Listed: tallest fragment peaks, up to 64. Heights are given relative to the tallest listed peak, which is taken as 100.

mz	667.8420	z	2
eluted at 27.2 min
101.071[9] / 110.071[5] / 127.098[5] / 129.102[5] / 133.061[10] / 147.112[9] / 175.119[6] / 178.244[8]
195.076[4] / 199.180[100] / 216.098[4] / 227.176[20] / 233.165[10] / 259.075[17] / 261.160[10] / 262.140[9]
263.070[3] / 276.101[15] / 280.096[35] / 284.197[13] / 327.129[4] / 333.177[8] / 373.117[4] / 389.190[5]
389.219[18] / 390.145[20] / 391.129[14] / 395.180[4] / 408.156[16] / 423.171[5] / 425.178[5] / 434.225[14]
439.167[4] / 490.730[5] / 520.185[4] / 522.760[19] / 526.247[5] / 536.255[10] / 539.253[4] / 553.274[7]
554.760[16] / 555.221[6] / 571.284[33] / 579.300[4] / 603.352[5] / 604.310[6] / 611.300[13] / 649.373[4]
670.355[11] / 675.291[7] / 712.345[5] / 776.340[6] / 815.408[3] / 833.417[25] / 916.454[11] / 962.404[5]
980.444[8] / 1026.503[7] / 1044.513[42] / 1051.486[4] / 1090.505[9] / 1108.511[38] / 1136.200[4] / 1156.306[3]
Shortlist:
- LIGAM(+15.99)YVHTADK - 0.99
Mods: oxidation on M5
Monoisotopic mass: 1333.6700 Da
Precursor mass error: -0.4 ppm
Explained intensity: 62%
Cleavages seen: 11 of 11
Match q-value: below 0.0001
Taxon: Prevotella intermedia
Observed mass: 1333.669 Da
Order not fixed by the main ion series: none
Annotation:
147.11: y1
262.14: y2
333.18: y3
434.23: y4
571.28: y5
670.36: y6
833.42: y7
980.44: y8
490.73: y8++
1051.49: y9
526.25: y9++
1108.51: y10
554.76: y10++
611.30: y11++
227.18: b2
284.20: b3
129.10: y1-H2O
553.27: y5-H2O
815.41: y7-H2O
916.45: y8-CH4SO
1044.51: y10-CH4SO
1090.51: y10-H2O
522.76: y10-CH4SO++
579.30: y11-CH4SO++
199.18: a2
276.10: GAM(+15.99) internal
425.18: HTAD internal
439.17: GAM(+15.99)Y internal
110.07: immonium H

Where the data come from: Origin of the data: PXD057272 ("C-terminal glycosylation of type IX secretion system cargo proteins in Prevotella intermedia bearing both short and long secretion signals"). Derived from Prevotella intermedia ATCC 25611 = DSM 20706. Experimental condition: strain: ATCC 25611; medium: brain-heart infusion and tryptic soy broth with hemin, vitamin K and cysteine; time: 24 h growth. The protease here was trypsin. Instrument of acquisition: Orbitrap Fusion Lumos.